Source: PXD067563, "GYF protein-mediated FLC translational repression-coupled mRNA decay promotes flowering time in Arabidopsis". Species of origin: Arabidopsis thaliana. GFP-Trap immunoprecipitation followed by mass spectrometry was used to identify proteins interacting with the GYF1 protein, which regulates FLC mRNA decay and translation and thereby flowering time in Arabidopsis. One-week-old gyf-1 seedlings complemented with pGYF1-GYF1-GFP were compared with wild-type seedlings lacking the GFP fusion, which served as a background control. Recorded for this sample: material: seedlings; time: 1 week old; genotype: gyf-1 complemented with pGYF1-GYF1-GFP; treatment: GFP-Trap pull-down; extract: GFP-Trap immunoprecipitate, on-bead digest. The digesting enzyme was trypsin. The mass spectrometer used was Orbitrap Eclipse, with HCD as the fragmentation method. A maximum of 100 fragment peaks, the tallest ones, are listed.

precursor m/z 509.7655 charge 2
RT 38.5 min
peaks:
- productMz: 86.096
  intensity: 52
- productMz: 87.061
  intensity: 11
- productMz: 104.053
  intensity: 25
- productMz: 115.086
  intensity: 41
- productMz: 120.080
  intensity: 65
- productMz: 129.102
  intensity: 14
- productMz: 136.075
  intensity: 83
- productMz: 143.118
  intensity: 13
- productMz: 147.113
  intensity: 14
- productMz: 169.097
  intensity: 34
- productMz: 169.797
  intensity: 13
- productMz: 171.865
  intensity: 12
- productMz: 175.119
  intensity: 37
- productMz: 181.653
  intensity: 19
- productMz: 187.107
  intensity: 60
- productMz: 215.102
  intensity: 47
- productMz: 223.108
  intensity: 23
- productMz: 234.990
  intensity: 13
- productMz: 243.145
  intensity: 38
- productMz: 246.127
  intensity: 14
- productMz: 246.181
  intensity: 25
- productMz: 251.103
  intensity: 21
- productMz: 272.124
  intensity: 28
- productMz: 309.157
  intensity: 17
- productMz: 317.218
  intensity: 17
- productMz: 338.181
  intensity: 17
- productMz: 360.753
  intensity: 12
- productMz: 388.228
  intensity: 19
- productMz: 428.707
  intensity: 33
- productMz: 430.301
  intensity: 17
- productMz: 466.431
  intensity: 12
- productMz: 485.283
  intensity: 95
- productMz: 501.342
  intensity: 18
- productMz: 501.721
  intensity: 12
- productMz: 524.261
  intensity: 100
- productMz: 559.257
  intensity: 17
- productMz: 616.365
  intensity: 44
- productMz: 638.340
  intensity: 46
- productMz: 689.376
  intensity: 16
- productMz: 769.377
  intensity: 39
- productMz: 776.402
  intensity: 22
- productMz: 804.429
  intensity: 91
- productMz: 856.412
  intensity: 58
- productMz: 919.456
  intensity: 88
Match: VDGMDALAVK (secure)
Modified residues: none
Molecular formula: C43H75N11O15S
Precursor error: -0.0 ppm
Cleavages seen: 9 of 9
Precursor neutral mass: 1017.516 Da
Order not shown by the fragments: none
Ion assignments: Imm-L/I 86.096; Imm-M 104.053; y1-18 129.102; y1 147.113; a2 187.107; b2 215.102; y2 246.181; b3 272.124; y3 317.218; y4 430.301; y5 501.342; y6 616.365; y8 804.429; y9 919.456